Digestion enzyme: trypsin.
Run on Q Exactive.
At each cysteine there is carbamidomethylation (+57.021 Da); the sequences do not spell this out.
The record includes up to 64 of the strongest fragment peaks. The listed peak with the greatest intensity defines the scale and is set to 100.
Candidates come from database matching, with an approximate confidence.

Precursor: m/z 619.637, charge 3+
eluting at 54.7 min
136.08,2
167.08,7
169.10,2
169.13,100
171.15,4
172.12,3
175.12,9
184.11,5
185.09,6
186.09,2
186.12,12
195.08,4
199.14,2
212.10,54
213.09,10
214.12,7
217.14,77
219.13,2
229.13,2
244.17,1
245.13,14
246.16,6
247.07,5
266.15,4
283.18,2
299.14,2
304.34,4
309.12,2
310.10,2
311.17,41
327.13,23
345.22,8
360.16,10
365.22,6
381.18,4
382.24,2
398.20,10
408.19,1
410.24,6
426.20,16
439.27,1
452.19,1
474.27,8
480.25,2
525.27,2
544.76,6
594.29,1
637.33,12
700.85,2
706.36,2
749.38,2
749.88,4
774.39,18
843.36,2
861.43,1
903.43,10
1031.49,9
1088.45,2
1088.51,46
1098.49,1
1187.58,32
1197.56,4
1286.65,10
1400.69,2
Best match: IMDPNVVGQEHYEVAR
Certainty: 99%
Alternatives: -
Modified residues: none
Calculated monoisotopic mass: 1855.8887 Da
Matched intensity: 73%
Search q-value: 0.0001
Measured neutral mass: 1855.889 Da
Order taken from the database: I1-M2
Matched peaks: 217.14: a2 | 212.10: PN internal | 1088.51: y9 | 311.17: PNV internal | 1187.58: y10 | 327.13: DPN internal | 774.39: y6 | 426.20: DPNV internal | 245.13: b2 | 637.33: y5 | 186.12: NV-CO internal | 213.09: DP internal | 1286.65: y11 | 903.43: y7 | 360.16: b3 | 175.12: y1 | 1031.49: y8 | 474.27: y4 | 345.22: y3 | 214.12: NV internal | 410.24: PNVV internal | 246.16: y2 | 185.09: DP-CO internal | 544.76: y9++ | 184.11: PN-CO internal | 247.07: MD internal | 171.15: VV-CO internal | 229.13: y2-NH3 | 700.85: y12++ | 186.09: GQ internal | 749.38: y13++ | 199.14: VV internal | 1400.69: y12 | 136.08: imm Y | 452.19: GQEH internal | 594.29: y10++